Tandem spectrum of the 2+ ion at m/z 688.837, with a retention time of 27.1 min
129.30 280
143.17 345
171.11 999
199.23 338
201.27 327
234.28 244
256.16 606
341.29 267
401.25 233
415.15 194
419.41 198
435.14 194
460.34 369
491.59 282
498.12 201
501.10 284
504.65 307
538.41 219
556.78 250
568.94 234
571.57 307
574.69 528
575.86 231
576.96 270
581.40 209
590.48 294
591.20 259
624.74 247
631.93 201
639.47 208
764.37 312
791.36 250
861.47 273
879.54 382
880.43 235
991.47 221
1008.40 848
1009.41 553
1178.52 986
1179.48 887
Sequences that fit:
- VVGLEDTNEASSR 99%
Modified residues: none
Theoretical neutral mass: 1375.6579 Da
Bond coverage: 6 of 12
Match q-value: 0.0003
Observed mass: 1375.659 Da
Matched peaks: [(764.37, "y7"), (879.54, "y8"), (1008.40, "y9"), (504.65, "y9^2+"), (1178.52, "y11"), (639.47, "y12^2+"), (199.23, "b2"), (256.16, "b3"), (861.47, "y8-H2O"), (991.47, "y9-NH3"), (171.11, "a2"), (341.29, "a4"), (880.43, "y8 iso1"), (1009.41, "y9 iso1"), (1179.48, "y11 iso1")]

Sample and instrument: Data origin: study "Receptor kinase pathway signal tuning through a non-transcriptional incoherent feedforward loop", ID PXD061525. The biological material was derived from Arabidopsis thaliana. Conditions of this sample: treatment: CLE45 peptide; material: seedlings; dose: 20 nM; time: 2 h treatment; extract: anti-GFP immunoprecipitate, MAKR5 gel band 60-100 kDa. The enzyme used for digestion was trypsin. The mass spectrometer used for acquisition was Orbitrap Fusion. MS2 resolution: low (0.5 m/z tolerance).